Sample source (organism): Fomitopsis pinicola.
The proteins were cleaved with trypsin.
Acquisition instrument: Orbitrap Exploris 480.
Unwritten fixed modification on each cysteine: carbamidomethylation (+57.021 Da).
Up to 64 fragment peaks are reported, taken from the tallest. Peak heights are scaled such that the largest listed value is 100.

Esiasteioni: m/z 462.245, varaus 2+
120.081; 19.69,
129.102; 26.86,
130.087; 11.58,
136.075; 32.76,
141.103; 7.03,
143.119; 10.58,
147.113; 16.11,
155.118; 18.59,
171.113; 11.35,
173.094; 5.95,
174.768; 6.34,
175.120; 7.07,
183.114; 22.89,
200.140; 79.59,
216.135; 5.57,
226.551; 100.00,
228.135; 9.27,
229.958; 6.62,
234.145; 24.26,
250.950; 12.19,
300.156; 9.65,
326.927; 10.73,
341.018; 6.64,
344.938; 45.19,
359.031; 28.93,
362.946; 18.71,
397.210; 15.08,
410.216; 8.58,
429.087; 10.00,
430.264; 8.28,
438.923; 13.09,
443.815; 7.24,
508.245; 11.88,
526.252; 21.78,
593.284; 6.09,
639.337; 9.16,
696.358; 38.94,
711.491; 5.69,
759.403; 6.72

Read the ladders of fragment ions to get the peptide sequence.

A neutral mass of 922.475 Da follows from the precursor at m/z 462.245 with charge 2+.

Reading the y ions from the C-terminus, with water plus a proton (19.018) as the start:
y1 147.113: +128.095 = K
y2 234.145: +87.032 = S
y3 397.210: +163.065 = Y
y4 526.252: +129.042 = E
y5 639.337: +113.085 = L/I
y6 696.358: +57.021 = G
Interval from the last y ion to the full peptide (MH+): 227.12 = possibly A + R, or L/I + N, or Q + V

What the steps support is [gap 227.12]GLEYSK; they leave the rest open. L is written for L/I.

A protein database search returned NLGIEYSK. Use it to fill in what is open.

NL weighs 227.127, for the gap of 227.12.
Whole peptide: calculated 922.476 Da, measured 922.475.

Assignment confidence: firm, 99%
Peak annotations: 129.102: y1-18, 130.087: y1-17, 136.075: imm(Y), 147.113: y1, 200.140: a2, 216.135: y2-18, 228.135: b2, 234.145: y2, 300.156: internal GIE, 397.210: y3, 508.245: y4-18, 526.252: y4, 639.337: y5, 696.358: y6